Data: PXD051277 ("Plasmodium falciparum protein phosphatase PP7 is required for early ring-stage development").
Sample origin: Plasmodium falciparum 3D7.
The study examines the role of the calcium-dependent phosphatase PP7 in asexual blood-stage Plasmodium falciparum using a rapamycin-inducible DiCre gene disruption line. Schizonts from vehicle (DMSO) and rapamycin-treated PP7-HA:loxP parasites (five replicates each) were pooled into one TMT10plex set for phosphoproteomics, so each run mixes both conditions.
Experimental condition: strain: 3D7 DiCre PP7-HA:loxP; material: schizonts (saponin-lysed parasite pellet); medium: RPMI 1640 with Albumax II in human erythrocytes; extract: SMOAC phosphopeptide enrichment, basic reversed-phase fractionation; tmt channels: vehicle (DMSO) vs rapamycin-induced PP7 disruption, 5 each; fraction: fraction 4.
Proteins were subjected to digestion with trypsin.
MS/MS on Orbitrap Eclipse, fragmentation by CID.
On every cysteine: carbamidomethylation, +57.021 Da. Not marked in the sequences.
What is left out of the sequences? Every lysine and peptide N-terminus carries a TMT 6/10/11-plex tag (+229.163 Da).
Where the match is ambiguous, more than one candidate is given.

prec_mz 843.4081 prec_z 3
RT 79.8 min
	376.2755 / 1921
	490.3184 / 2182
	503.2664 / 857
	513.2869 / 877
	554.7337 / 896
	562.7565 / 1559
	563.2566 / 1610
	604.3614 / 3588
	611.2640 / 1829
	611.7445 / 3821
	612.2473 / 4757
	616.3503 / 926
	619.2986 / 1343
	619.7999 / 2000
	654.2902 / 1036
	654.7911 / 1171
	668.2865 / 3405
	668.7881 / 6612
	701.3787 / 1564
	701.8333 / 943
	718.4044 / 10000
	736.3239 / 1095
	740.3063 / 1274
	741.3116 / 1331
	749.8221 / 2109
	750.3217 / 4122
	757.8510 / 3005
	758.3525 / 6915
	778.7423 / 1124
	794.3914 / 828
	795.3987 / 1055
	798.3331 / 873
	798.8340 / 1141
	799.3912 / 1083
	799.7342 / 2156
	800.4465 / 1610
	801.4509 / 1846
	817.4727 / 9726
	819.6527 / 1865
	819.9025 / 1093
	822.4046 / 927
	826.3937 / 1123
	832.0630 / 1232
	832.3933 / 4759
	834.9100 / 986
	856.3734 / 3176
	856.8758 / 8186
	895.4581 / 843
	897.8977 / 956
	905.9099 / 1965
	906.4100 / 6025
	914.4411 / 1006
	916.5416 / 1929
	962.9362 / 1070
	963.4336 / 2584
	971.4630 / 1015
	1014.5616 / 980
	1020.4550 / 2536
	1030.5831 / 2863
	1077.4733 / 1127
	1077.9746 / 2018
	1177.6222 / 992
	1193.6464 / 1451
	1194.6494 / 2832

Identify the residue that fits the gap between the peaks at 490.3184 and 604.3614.
The gap comes to 114.0430. The residue that fits is asparagine (N), residue mass 114.0429.

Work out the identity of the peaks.
376.2755 = y1 | 490.3184 = y2 | 604.3614 = y3 | 718.4044 = y4 | 817.4727 = y5 | 916.5416 = y6 | 1030.5831 = y7 | 1193.6464 = y8 | 611.2640 = b3 | 740.3063 = b4 | 611.7445 = b8^2+ | 668.2865 = b9^2+ | 749.8221 = b10^2+ | 856.3734 = b12^2+ | 905.9099 = b13^2+ | 962.9362 = b14^2+ | 701.3787 = y4-17 | 800.4465 = y5-17 | 513.2869 = b3-98 | 562.7565 = b8-98^2+ | 619.2986 = b9-98^2+ | 757.8510 = b11-98^2+ | 798.3331 = b11-17^2+ | 563.2566 = b8-98^2+ isotope | 612.2473 = b8^2+ isotope | 619.7999 = b9-98^2+ isotope | 798.8340 = b11-17^2+ isotope

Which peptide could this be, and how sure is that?
S(ph)VDETHEDIYNVVNNNK (99%)

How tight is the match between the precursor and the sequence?
+1.1 ppm, based on a calculated m/z of 843.4072.

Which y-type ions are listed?
y1, y2, y3, y4, y5, y6, y7 and y8.

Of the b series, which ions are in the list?
b3, b4, b8, b9, b10, b12, b13 and b14.

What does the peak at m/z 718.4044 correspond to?
m/z 718.4044 is identified as y4, representing the last 4 residues (NNNK), charge 1+.